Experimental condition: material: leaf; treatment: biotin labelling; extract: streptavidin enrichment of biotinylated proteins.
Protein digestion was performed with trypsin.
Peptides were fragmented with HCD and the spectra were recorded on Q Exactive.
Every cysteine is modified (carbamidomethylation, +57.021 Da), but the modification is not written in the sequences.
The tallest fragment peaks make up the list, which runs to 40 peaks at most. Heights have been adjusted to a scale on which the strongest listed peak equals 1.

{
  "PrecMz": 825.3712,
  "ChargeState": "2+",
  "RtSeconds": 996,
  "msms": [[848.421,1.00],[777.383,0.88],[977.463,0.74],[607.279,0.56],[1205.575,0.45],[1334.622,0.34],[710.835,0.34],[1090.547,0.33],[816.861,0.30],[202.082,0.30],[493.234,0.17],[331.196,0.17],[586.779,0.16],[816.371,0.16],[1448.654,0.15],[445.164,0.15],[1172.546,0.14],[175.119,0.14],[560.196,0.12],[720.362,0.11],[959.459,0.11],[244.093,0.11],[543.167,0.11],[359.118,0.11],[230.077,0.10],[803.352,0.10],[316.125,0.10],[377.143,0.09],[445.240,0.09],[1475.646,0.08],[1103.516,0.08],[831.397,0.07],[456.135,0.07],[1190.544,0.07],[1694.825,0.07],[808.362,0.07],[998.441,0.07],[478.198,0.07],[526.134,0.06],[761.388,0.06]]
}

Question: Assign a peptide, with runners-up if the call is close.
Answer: NSNEDLEAGINGSSSR [confident]

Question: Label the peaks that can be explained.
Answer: y1 175.119; b2 202.082; internal-NE 244.093; b3 316.125; internal-NED 359.118; b4 445.164; y5 493.234; b5-NH3 543.167; b5 560.196; y6 607.279; y7 720.362; y8 777.383; precursor-H2O 2+ 816.371; precursor-NH3 2+ 816.861; y9-NH3 831.397; y9 848.421; y10-H2O 959.459; y10 977.463; y11 1090.547; y12 1205.575; y13 1334.622; y14 1448.654

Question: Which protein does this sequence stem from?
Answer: Calcium-transporting ATPase (LOC104210132, A0A1U7UM27, Nicotiana sylvestris), residues 17 to 32.